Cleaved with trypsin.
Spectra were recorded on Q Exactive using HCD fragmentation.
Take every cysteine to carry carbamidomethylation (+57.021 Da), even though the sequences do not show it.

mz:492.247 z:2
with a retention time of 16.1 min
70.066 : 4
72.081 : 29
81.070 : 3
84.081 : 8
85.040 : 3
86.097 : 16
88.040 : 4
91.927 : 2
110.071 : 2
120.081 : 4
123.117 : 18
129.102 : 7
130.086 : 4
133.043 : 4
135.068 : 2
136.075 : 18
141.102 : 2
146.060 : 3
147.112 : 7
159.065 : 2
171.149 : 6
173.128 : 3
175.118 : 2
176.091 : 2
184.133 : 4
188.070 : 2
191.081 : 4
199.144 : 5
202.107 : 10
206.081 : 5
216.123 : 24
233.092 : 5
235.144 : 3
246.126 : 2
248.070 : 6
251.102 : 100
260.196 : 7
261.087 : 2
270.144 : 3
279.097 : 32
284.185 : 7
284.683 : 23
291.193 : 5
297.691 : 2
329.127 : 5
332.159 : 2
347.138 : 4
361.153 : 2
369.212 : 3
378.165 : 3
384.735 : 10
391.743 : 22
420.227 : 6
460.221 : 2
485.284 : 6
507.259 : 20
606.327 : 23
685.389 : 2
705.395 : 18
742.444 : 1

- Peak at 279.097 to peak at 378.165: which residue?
  Observed 99.068, residue mass 99.068, matched to valine (V).

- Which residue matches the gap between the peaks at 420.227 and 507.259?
  Between the peaks lies a gap of 87.032, matching serine (S), for which the residue mass is 87.032.

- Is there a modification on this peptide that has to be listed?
  No.

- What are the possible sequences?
  DYVVSCLK (0.99)

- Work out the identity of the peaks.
  72.081 = imm(V), 84.081 = imm(K-NH3), 86.097 = imm(L/I), 88.040 = a1, 129.102 = y1-H2O, 130.086 = y1-NH3, 133.043 = imm(C(cam)), 136.075 = imm(Y), 147.112 = y1, 171.149 = int(VV-CO), 199.144 = int(VV), 248.070 = int(SC), 251.102 = a2, 260.196 = y2, 261.087 = b2-H2O, 279.097 = b2, 329.127 = int(VSC-H2O), 347.138 = int(VSC), 361.153 = int(SCL), 378.165 = b3, 420.227 = y3, 460.221 = int(VSCL), 507.259 = y4, 606.327 = y5, 705.395 = y6

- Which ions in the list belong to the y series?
  y1, y2, y3, y4, y5 and y6.

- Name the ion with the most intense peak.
  m/z 251.102 is a2: the first 2 residues (DY), charge 1+, minus CO.

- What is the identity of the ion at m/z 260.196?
  The annotation at m/z 260.196 is y2, which stands for the last 2 residues (LK), charge 1+.